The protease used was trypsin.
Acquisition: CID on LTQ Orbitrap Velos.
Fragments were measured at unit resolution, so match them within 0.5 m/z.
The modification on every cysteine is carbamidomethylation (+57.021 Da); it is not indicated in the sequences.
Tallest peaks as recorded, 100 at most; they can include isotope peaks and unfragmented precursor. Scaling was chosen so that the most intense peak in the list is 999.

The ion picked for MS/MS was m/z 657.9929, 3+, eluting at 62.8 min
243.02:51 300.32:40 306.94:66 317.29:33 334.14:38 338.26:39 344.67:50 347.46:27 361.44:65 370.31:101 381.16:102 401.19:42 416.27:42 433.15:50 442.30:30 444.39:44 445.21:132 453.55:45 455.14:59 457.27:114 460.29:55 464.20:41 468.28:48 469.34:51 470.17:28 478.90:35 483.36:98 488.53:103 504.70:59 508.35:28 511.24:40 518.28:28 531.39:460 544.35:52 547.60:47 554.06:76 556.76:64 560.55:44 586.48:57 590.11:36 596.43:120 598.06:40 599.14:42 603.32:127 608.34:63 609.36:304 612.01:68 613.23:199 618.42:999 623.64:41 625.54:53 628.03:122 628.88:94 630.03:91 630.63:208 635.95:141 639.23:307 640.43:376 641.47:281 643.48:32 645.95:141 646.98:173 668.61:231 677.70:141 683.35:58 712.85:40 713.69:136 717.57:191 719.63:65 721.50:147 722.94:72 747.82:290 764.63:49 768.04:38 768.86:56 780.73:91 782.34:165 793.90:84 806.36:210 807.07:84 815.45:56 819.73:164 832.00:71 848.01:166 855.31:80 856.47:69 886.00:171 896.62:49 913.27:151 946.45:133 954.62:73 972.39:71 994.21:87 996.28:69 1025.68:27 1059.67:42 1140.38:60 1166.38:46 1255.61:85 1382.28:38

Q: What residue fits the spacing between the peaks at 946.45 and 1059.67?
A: Observed difference: 113.22. Matching residue: leucine or isoleucine (L/I). Residue mass: 113.08.

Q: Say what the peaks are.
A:
| m/z | ion |
|---|---|
| 460.29 | y_3 |
| 531.39 | y_4 |
| 618.42 | y_5 |
| 717.57 | y_6 |
| 946.45 | y_8 |
| 1059.67 | y_9 |
| 782.34 | b_6 |
| 913.27 | b_7 |
| 457.27 | b_7^2+ |
| 1255.61 | b_10 |
| 677.70 | b_11^2+ |
| 721.50 | b_12^2+ |
| 806.36 | b_14^2+ |
| 442.30 | y_3-H2O |
| 815.45 | y_7-NH3 |
| 747.82 | b_13-H2O^2+ |

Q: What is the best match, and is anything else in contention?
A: LFYTQEMINDVSAVWR (prob. 0.99)